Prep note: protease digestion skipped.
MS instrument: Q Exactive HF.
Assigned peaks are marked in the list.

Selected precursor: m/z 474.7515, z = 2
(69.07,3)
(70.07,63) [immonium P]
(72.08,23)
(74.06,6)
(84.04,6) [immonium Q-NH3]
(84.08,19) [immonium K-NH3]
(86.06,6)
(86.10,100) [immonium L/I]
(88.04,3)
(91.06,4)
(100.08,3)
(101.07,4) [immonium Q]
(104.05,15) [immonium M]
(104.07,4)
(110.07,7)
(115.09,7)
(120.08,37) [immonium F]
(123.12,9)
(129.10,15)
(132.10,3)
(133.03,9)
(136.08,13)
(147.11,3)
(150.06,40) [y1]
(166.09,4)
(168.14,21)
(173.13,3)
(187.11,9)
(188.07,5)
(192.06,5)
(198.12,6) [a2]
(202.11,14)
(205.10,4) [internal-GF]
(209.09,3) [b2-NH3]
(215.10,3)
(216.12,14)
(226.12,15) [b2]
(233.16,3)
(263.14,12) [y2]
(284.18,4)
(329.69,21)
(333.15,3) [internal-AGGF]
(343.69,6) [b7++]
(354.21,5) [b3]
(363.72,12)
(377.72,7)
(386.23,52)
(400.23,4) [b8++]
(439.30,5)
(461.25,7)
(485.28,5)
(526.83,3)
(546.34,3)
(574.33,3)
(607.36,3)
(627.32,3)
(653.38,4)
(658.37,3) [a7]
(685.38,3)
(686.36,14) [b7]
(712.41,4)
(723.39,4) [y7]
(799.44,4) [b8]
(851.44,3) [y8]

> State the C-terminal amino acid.
It is methionine (M).

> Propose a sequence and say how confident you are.
PQKAGGFLM (prob. 99%)